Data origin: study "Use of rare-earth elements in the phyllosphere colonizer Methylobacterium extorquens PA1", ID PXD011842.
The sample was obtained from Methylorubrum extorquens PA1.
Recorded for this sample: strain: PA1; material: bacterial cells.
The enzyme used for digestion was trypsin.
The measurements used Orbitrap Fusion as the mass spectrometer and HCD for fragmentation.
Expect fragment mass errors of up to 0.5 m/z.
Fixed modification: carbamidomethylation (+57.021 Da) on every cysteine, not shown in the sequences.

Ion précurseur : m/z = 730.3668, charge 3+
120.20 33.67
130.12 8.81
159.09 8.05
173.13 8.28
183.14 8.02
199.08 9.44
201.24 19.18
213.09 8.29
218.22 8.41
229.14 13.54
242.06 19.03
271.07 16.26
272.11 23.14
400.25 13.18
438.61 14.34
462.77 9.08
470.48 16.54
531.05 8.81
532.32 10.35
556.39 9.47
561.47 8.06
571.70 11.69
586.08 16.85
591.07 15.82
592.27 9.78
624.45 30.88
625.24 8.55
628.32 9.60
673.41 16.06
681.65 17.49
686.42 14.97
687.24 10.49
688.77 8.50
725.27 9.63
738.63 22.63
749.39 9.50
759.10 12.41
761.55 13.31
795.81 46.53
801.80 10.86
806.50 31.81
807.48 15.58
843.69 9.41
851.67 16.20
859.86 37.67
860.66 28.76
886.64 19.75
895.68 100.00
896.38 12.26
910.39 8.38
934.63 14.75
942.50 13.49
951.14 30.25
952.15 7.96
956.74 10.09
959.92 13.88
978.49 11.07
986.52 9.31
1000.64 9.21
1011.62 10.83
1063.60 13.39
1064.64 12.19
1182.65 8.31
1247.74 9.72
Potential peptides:
1. (+43.01)-DLQAENLDALEKGFANLER 80%
Measured neutral mass: 2188.079 Da
Explained peaks: [(120.20, "imm. F"), (159.09, "b1"), (272.11, "b2"), (400.25, "b3"), (532.32, "y9²⁺"), (624.45, "y11²⁺"), (628.32, "b11²⁺"), (686.42, "a6"), (738.63, "y13²⁺"), (749.39, "y6"), (795.81, "y14²⁺"), (806.50, "y7"), (807.48, "y7 13C"), (859.86, "y15²⁺"), (895.68, "y16²⁺"), (934.63, "y8"), (942.50, "b8"), (959.92, "y17²⁺"), (1063.60, "y9"), (1247.74, "y11")]